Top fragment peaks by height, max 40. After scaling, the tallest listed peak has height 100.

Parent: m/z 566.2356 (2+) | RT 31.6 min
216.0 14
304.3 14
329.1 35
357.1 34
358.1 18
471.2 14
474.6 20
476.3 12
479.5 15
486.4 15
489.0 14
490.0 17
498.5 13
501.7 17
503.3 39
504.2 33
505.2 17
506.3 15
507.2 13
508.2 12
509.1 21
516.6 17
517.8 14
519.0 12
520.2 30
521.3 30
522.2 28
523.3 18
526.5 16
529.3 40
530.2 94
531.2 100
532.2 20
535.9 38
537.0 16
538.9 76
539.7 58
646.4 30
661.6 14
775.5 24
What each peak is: y2 = 304.3, y5 = 531.2, y6 = 646.4, y7 = 775.5, b2 = 357.1, b3 = 486.4, a1 = 216.0, a2 = 329.1, y5 iso1 = 532.2
Likeliest peptide: Y[Phospho]LEDGGLER
Estimated probability: 0.90
Could also be: -
Elemental formula: C45H71N12O20P; Calculated monoisotopic mass: 1130.4645 Da; Precursor mass error: -7.0 ppm; Bond coverage: 4 of 8; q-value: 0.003; Protein: Epoxide hydrolase 1 (EPHX1, P07099); Taxon: Homo sapiens

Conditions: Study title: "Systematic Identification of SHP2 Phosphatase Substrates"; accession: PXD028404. The sample is from Homo sapiens. The study identifies direct substrates of the tyrosine phosphatase SHP2 (PTPN11) by combining three phosphoproteomic experiments in SHP2-knockout HEK293 cells re-expressing wild-type or substrate-trapping (C459S/D425A) SHP2 after EGF stimulation. The experiments are pull-down of the trapping mutant complex, global phosphotyrosine profiling, and an in vitro dephosphorylation assay of vanadate-released trapped substrates. DOK1 pull-downs were used for validation. Proteolytic enzyme: trypsin. Note that the data were acquired on LTQ Orbitrap Velos with CID fragmentation. Fragment tolerance: 0.5 m/z.